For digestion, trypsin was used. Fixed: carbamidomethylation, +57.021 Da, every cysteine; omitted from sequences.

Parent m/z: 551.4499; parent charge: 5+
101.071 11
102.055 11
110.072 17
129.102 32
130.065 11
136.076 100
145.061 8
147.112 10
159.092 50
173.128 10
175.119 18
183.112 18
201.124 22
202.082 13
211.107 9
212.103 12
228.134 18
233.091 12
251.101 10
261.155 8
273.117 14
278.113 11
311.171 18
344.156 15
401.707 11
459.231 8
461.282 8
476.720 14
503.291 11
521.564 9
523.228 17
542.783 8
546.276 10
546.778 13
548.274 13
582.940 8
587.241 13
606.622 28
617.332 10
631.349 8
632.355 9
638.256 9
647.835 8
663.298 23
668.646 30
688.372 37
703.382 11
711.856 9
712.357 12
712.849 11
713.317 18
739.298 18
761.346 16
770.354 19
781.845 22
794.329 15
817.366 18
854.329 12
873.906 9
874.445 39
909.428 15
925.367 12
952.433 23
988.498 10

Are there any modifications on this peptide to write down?
Modifications to report: none.

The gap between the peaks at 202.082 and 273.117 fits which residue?
Here the gap is 71.035, a match for alanine (A) with its residue mass of 71.037.

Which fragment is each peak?
136.076	Y immonium
159.092	W immonium
668.646	y17 3+
606.622	y16 3+
781.845	y13 2+
739.298	y6
175.119	y1
713.317	y12 2+
817.366	y14 2+
523.228	y4
110.072	H immonium
761.346	y19 3+
909.428	y16 2+
344.156	b5
273.117	b4
202.082	b3
587.241	b7
854.329	y7
925.367	y8
102.055	E immonium
101.071	Q immonium
873.906	y15 2+
638.256	y5
521.564	y13 3+
145.061	b2
582.940	y15 3+

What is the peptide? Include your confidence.
SGGAAQDYWALAHKEDKADTDTSCR
Confidence: 99%

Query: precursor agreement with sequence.
-0.6 ppm, based on a calculated m/z of 551.4502.

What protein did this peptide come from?
IQ motif and SEC7 domain-containing protein 1 (Iqsec1, Q8R0S2), residues 334 to 358.

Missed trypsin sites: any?
2: after K14 and K17.

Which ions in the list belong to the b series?
b2, b3, b4, b5 and b7.